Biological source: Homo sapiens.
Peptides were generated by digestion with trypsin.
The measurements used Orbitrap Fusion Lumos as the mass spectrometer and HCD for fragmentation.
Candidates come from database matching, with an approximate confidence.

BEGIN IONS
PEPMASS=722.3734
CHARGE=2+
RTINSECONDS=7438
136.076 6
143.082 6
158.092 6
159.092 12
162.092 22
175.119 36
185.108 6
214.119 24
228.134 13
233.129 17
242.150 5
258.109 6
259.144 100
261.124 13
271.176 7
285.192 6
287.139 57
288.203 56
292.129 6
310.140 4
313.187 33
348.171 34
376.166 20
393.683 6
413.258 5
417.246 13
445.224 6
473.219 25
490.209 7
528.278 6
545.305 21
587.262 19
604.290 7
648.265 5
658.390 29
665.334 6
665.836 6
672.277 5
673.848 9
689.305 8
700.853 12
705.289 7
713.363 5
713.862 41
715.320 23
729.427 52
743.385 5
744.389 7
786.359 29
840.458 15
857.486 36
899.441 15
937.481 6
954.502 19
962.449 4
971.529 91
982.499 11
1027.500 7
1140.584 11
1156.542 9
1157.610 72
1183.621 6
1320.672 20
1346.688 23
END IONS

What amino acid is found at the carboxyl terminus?
It is arginine (R).

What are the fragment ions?
288.20 → y2
729.43 → y6
713.86 → parent-NH3^2+
175.12 → y1
857.49 → y7
313.19 → internal QAL
786.36 → b7
658.39 → y5
715.32 → b6
545.31 → y4
587.26 → b5
899.44 → b8
840.46 → y7-NH3
417.25 → y3
1156.54 → b10
1027.50 → b9
271.18 → y2-NH3
158.09 → y1-NH3
393.68 → b7^2+
528.28 → y4-NH3
713.36 → parent-H2O^2+

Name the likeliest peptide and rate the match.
{"Q[+0.9840]KQ[+0.9840]AEQALQELR": "85%", "KQ[+0.9840]Q[+0.9840]AEQALQELR": "5%"}

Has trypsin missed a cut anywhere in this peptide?
The chain stayed uncut after K2, which makes 1.

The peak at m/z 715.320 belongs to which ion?
The peak at m/z 715.320 is assigned to b6, which represents the first 6 residues (QKQAEQ), charge 1+.

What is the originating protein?
Interferon-induced very large GTPase 1 (GVINP1, Q7Z2Y8), residues 98 to 109.